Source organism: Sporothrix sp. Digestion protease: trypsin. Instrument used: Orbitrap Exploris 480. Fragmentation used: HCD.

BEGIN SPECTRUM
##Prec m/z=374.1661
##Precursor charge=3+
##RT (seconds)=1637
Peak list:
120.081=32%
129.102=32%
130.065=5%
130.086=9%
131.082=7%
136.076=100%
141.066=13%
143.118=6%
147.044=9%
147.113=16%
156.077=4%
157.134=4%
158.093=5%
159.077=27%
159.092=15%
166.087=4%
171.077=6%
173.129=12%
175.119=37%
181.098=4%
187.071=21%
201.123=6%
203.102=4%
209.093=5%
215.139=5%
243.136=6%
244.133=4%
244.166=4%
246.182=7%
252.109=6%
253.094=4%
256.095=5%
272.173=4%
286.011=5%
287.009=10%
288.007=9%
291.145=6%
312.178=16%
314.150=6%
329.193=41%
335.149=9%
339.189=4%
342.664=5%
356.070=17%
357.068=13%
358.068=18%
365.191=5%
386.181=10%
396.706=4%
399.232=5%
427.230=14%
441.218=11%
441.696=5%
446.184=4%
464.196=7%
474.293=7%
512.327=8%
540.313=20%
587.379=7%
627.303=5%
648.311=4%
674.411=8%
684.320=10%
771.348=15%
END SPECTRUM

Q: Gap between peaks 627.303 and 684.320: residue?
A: Here the gap is 57.017, a match for glycine (G) with its residue mass of 57.021.

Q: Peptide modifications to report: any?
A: No, none to report.

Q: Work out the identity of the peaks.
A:
- 175.119: y1 +R
- 312.178: y2 +H
- 441.218: y3 +E
- 627.303: y4 +W
- 314.150: y4 2+
- 684.320: y5 +G
- 342.664: y5 2+
- 771.348: y6 +S
- 386.181: y6 2+
- 158.093: y1-NH3
- 441.696: y7-H2O 2+
- 136.076: imm. Y
- 159.092: imm. W

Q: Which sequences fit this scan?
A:
1. YGESGWEHR, 0.99

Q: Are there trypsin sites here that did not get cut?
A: None were missed.

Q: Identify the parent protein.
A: Acetyl-coenzyme-A carboxylase (ACC1, A0ABP0B0D5, Sporothrix eucalyptigena), residues 1061 to 1069 (other genes whose proteins hold it: 1).

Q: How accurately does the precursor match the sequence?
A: Compared with the calculated m/z (374.1651), the error amounts to +2.8 ppm.

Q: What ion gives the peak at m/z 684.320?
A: Ion y5 is the peak at m/z 684.320: the last 5 residues (GWEHR), charge 1+.